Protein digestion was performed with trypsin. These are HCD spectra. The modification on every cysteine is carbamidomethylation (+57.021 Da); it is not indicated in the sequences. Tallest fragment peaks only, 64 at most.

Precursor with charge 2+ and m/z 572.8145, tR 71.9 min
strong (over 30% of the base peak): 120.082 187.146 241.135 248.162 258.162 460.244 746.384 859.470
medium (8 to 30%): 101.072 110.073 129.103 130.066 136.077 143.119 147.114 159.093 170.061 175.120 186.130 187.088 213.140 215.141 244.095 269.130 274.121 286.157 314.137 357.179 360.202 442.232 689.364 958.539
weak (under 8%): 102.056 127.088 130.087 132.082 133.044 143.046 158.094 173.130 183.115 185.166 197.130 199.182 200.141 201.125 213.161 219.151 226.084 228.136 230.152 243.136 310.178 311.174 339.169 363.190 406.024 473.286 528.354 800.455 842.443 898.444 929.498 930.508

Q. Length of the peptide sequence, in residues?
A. 10 residues in total.

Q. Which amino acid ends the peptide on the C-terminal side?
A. Arginine (R).

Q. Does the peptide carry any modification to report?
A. None.

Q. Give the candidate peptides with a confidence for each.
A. WVLGDGTQIR, probability 0.99

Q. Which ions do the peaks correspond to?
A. 859.470 (y8) | 258.162 (a2) | 746.384 (y7) | 159.093 (immonium W) | 286.157 (b2) | 175.120 (y1) | 958.539 (y9) | 101.072 (immonium Q) | 689.364 (y6) | 158.094 (y1-NH3) | 842.443 (y8-NH3)

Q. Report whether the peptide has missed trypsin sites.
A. None present.

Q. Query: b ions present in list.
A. b2.

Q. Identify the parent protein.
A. Matrix-remodeling-associated protein 5 (MXRA5, Q9NR99), residues 2081 to 2090.

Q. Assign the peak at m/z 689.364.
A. The ion y6 gives the peak at m/z 689.364; it corresponds to the last 6 residues (DGTQIR), charge 1+.